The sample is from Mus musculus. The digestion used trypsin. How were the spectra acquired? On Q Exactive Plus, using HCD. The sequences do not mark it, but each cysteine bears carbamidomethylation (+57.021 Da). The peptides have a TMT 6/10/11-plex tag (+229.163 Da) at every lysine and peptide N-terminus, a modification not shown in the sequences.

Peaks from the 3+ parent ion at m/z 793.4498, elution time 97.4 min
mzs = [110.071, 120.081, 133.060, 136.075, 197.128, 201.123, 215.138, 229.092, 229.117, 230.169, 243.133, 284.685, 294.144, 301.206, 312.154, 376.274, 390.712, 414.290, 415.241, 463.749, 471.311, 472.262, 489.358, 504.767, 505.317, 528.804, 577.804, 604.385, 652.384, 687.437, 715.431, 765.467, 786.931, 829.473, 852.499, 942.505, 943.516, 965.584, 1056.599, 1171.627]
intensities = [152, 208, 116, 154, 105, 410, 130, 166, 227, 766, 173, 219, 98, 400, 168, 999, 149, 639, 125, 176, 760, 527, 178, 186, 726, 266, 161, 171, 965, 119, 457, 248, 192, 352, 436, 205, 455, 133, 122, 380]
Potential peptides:
* AIGPFNNIDIEISLFEK - almost certain
Modifications: only the fixed ones; Error: -1.0 ppm; Explained intensity: 73%; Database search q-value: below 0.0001; Protein: Structural maintenance of chromosomes flexible hinge domain-containing protein 1 (Smchd1, Q6P5D8); Organism: Mus musculus; Residues the ladder does not order: P4-F5, I10-E11
Peaks accounted for: y1 at 376.274, y2 at 505.317, y3 at 652.384, y4 at 765.467, y5 at 852.499, y6 at 965.584, b1 at 301.206, b2 at 414.290, b3 at 471.311, b5 at 715.431, b6 at 829.473, b7 at 943.516, b8 at 1056.599, b9 at 1171.627, a5 at 687.437, internal-IS at 201.123, internal-IE-CO at 215.138, internal-NN at 229.092, internal-ID at 229.117, internal-IE at 243.133, immonium F at 120.081, cleaved tag at 230.169